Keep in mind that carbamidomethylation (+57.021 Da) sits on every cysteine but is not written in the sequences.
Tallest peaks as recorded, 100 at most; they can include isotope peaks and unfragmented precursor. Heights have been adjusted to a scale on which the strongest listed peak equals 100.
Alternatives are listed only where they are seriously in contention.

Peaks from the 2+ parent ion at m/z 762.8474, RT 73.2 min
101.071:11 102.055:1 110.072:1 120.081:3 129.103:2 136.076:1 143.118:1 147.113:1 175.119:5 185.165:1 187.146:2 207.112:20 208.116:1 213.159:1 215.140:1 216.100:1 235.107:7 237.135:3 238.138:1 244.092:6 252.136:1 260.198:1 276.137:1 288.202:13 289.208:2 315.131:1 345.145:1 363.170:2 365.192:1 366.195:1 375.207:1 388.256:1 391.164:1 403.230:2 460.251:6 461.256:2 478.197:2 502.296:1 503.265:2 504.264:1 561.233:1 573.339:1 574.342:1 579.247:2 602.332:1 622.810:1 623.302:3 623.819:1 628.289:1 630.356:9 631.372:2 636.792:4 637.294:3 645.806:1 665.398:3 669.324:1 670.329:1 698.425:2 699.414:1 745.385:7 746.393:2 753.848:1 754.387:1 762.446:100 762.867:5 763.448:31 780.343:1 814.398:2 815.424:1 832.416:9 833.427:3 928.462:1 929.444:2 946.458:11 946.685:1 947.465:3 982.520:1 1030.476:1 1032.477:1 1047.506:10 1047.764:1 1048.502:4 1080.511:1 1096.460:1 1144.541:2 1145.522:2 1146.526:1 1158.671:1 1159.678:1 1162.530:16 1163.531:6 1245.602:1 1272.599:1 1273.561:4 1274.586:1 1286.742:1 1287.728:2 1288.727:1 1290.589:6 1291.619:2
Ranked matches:
1. SFQDTNSDGLGDLR, high, 99%
PTMs: none; Error: -3.3 ppm; Intensity explained: 48%; Residues the ladder does not order: S1-F2
Assignments:
y1+ +R	175.119
y2+ +L	288.202
y3+ +D	403.230
y4+ +G	460.251
y5+ +L	573.339
y6+ +G	630.356
y7+ +D	745.385
y8+ +S	832.416
y9+ +N	946.458
y10+ +T	1047.506
y11+ +D	1162.530
y12+ +Q	1290.589
y12++	645.806
b2+ +SF	235.107
b3+ +Q	363.170
b4+ +D	478.197
b5+ +T	579.247
y8-H2O+	814.398
y9-NH3+	929.444
y10-NH3+	1030.476
y12-NH3+	1273.561
y12-H2O++	636.792
b5-H2O+	561.233
a2+	207.112
precursor-H2O++	753.848
internal TN	216.100
internal QD	244.092
internal FQ	276.137
internal FQD	391.164
Imm-Q	101.071
Imm-F	120.081
a2+ isotope	208.116
y2+ isotope	289.208
y4+ isotope	461.256
y12-H2O++ isotope	637.294
y7+ isotope	746.393
y9+ isotope	947.465
y10+ isotope	1048.502
y11+ isotope	1163.531

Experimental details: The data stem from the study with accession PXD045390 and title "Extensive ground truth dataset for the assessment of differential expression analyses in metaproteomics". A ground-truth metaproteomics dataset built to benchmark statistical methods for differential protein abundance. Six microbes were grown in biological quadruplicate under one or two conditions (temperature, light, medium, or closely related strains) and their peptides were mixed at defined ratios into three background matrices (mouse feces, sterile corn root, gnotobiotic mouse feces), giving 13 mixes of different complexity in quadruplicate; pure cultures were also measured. For digestion, trypsin was used. Which instrument and fragmentation? Orbitrap Exploris 480 and HCD.